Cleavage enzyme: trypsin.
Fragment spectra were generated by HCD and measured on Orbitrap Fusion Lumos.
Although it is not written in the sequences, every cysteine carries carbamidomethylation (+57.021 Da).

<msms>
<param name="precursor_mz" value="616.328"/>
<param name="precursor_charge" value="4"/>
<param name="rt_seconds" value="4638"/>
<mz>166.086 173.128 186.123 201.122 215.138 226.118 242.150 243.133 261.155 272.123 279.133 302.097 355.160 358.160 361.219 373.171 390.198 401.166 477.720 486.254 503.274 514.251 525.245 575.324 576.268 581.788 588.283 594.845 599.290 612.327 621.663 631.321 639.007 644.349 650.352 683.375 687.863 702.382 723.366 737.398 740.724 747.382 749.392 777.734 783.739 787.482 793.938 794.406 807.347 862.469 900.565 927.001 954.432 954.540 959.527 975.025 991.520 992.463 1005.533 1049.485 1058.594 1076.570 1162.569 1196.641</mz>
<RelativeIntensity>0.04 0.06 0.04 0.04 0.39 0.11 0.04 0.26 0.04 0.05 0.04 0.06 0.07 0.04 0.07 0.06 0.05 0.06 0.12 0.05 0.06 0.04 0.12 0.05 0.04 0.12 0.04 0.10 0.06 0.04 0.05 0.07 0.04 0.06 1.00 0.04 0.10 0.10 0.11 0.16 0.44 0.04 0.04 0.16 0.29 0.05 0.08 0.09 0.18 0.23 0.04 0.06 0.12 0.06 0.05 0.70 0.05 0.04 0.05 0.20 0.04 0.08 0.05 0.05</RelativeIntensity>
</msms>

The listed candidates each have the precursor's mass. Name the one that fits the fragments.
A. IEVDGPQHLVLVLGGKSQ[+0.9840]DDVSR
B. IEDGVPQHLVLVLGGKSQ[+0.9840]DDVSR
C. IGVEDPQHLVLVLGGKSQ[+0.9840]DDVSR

It is B, IEDGVPQHLVLVLGGKSQ[+0.9840]DDVSR. Ion matches (b and y): 19 for A, 21 for B and 17 for C.

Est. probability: 0.90
Assigned peaks: int. GK = 186.123, a(2) = 215.138, int. PQ = 226.118, b(2) = 243.133, int. DGV = 272.123, int. EDG = 302.097, b(3) = 358.160, y(3) = 361.219, int. EDGV = 401.166, b(9)-H2O 2+ = 486.254, b(5) = 514.251, y(10) 2+ = 525.245, y(11) 2+ = 581.788, y(12) 2+ = 631.321, y(18) 3+ = 650.352, y(19) 3+ = 683.375, y(13) 2+ = 687.863, y(20) 3+ = 702.382, y(14) 2+ = 737.398, y(21) 3+ = 740.724, y(22) 3+ = 783.739, y(15) 2+ = 793.938, y(7) = 807.347, y(16) 2+ = 862.469, y(18) 2+ = 975.025, y(9) = 992.463, y(10) = 1049.485, y(11) = 1162.569